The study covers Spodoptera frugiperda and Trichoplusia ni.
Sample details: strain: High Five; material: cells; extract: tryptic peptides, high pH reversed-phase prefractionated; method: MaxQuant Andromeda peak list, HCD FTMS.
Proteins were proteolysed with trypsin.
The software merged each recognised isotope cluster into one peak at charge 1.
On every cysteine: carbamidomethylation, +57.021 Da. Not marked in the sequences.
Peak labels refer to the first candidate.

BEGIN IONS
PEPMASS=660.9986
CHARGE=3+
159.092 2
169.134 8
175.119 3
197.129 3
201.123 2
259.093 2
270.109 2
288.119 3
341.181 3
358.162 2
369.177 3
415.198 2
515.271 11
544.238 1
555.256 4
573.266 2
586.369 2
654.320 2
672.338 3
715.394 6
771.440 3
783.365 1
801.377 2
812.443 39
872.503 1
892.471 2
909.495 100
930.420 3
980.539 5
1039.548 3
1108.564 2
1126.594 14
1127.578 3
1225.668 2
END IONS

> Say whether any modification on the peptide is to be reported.
Modifications to report: none.

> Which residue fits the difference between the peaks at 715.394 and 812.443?
It works out to 97.049, which fits proline (P) (residue mass 97.053).

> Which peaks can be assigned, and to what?
175.119 -> y1 +R | 515.271 -> y4 +PWG | 715.394 -> y6 +SL | 812.443 -> y7 +P | 909.495 -> y8 +P | 980.539 -> y9 +A | 288.119 -> b3 +ESA | 573.266 -> b5 +VW | 672.338 -> b6 +V | 801.377 -> b7 +E | 930.420 -> b8 +E | 892.471 -> y8-NH3 | 270.109 -> b3-H2O | 369.177 -> b4-H2O | 555.256 -> b5-H2O | 654.320 -> b6-H2O | 783.365 -> b7-H2O | 201.123 -> internal-SL | 259.093 -> internal-EE | 358.162 -> internal-VEE | 415.198 -> internal-WVE | 544.238 -> internal-WVEE | 159.092 -> imm W

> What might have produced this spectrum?
ESAVWVEEAAPPSLPWGR
Confidence in the match: almost certain
Alternative assignments: none in contention

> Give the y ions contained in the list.
y1, y4, y6, y7, y8 and y9.

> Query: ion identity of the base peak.
What appears at m/z 909.495 is y8, namely the last 8 residues (PPSLPWGR), charge 1+.